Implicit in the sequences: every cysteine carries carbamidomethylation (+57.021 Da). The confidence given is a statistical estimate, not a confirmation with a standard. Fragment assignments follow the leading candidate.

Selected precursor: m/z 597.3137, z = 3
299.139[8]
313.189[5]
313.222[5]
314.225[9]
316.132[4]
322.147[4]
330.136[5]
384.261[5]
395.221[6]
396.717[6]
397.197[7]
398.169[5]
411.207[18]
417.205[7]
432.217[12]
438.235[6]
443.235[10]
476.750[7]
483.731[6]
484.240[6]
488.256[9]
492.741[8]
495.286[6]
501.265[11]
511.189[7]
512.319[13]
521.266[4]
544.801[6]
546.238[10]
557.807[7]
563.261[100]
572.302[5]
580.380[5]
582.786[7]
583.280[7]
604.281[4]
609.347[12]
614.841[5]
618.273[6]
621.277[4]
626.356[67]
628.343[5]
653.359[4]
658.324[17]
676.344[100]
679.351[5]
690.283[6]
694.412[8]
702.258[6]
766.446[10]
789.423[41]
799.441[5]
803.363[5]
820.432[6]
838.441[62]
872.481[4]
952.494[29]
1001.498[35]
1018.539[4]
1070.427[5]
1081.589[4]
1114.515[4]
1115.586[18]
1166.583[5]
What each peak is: 432.22 [y3 +QER], 563.26 [y4 +M], 676.34 [y5 +I], 789.42 [y6 +L], 395.22 [y6(2+)], 952.49 [y7 +Y], 476.75 [y7(2+)], 582.79 [y9(2+) +PD], 313.22 [b3 +KAI], 384.26 [b4 +A], 512.32 [b5 +Q], 626.36 [b6 +N], 838.44 [b8 +PD], 1001.50 [b9 +Y], 501.27 [b9(2+)], 557.81 [b10(2+) +L], 546.24 [y4-17], 658.32 [y5-18], 495.29 [b5-17], 609.35 [b6-17], 820.43 [b8-18], 411.21 [b8-17(2+)], 492.74 [b9-17(2+)], 313.19 [internal IAQ]
Best hit: KAIAQNPDYLIMQER [very strong]
Modifications: none
Molecular formula: C78H128N22O24S
Calculated monoisotopic mass: 1788.9193 Da
Precursor error: +0.0 ppm
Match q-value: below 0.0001
Residues whose order the peaks leave open: K1-I3, P7-D8, Q13-R15

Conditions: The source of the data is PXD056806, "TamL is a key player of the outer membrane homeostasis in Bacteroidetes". Sample source (organism): Flavobacterium johnsoniae. Recorded for this sample: medium: CYE medium. The proteins had been digested by trypsin. Mass spectrometer used: timsTOF Pro.